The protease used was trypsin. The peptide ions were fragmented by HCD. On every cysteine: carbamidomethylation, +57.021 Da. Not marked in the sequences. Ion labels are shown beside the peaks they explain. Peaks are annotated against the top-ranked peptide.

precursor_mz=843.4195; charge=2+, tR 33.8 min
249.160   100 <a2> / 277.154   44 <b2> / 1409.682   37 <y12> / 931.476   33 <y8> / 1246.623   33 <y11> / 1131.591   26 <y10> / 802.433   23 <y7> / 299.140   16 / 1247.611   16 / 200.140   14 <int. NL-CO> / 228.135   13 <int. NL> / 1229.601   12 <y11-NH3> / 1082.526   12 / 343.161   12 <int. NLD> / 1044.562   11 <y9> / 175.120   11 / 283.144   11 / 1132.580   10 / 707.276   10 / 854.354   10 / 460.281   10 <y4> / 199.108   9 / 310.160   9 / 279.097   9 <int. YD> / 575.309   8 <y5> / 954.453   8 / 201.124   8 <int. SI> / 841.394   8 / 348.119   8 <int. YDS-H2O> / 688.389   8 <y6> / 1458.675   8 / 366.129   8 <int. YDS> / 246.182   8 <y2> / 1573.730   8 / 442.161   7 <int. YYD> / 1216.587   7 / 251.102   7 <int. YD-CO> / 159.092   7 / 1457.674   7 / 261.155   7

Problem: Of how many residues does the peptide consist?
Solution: Length: 14 residues.

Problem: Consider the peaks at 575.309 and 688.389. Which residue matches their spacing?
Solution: With a residue mass of 113.084, leucine or isoleucine (L/I) matches the gap of 113.080.

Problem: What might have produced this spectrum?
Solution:
- IYYDSIENLDDVVK (very strong)